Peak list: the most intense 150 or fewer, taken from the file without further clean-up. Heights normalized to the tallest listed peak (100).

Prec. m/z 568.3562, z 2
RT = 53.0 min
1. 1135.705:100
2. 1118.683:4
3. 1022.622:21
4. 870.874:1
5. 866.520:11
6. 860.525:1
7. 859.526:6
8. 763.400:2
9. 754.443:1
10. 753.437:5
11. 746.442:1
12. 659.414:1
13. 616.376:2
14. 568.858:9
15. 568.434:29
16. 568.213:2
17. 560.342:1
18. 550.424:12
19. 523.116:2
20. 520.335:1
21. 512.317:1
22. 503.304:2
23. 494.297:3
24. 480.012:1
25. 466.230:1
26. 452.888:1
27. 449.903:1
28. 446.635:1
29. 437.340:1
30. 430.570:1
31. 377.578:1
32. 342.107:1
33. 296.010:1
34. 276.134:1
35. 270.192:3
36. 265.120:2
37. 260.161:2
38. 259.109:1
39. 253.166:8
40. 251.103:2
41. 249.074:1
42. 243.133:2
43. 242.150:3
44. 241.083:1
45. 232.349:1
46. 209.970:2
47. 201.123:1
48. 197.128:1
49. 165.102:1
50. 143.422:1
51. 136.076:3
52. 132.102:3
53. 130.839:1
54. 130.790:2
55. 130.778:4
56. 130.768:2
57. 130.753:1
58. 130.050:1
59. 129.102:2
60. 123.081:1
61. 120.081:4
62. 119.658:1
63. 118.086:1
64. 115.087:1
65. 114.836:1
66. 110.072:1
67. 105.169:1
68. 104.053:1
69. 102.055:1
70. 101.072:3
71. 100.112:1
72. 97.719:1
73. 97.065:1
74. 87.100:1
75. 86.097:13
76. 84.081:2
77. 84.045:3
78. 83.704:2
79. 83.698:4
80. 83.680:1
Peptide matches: {"LRLHRSLQL": "confident, 99%"}
Formula: C50H90N18O12
Monoisotopic mass: 1134.6986 Da
Mass error: -0.6 ppm
Explained intensity: 62%
Cleavages seen: 6 of 8
Protein match: Immediate early response gene 2 protein (IER2, Q9BTL4)
Location: 28-36
Measured neutral mass: 1134.698 Da
Interpreted peaks:
84.045  immonium Q-NH3
86.097  immonium L/I
87.100  immonium L/I M+1
101.072  immonium Q
110.072  immonium H
132.102  y1
242.150  y2-H2O
243.133  y2-NH3
253.166  b2-NH3
260.161  y2
270.192  b2
494.297  b8-NH3(2+)
503.304  b4-NH3
520.335  b4
616.376  y5
659.414  b5-NH3
746.442  b6-NH3
753.437  y6
754.443  y6 M+1
859.526  b7-NH3
860.525  b7-NH3 M+1
866.520  y7
1022.622  y8
1135.705  p

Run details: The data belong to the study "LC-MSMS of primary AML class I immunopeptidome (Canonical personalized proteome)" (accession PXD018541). The sample derives from Homo sapiens. Protease: none. Data acquired on Q Exactive HF.